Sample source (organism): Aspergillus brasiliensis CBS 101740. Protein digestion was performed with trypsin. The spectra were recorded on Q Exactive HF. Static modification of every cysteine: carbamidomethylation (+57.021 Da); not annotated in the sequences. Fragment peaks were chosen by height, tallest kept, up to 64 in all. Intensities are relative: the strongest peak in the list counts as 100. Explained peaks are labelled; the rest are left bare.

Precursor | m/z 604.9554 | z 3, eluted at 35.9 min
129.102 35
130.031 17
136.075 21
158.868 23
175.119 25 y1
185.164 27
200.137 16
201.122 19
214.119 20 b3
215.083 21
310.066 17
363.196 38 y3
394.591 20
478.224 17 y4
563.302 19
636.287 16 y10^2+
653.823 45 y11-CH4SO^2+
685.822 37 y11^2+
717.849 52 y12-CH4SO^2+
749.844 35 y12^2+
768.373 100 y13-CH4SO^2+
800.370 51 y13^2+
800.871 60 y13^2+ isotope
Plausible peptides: {"GGVTQVRVEFM[Oxidation]DDTSR": "90%"}
Theoretical neutral mass: 1811.8472 Da
Precursor mass error: -1.6 ppm
Cleavages seen: 7 of 15
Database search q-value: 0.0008
Taxon: Aspergillus brasiliensis
Neutral mass: 1811.844 Da
Stretches of unproven order: G1-V3, R7-D12, T14-S15